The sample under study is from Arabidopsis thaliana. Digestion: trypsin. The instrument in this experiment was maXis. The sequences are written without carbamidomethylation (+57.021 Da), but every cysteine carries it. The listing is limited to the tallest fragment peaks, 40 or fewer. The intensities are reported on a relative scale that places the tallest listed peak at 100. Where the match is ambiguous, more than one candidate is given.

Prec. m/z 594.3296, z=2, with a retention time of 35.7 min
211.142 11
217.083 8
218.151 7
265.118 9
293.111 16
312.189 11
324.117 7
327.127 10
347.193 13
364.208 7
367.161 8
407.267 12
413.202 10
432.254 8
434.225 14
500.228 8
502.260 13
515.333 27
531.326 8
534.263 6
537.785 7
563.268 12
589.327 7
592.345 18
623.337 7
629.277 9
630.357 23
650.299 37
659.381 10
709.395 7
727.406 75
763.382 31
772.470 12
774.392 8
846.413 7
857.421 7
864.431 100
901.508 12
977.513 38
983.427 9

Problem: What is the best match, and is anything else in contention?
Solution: LPITLSESEAK (near certain)

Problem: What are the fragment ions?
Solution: 211.142 is b(2) | 217.083 is SE internal | 218.151 is y(2) | 347.193 is y(3) | 407.267 is b(4)-H2O | 434.225 is y(4) | 537.785 is y(10)^2 | 563.268 is y(5) | 650.299 is y(6) | 763.382 is y(7) | 846.413 is y(8)-H2O | 864.431 is y(8) | 977.513 is y(9)

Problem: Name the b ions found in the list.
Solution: b2.

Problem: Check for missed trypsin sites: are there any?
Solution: None were missed.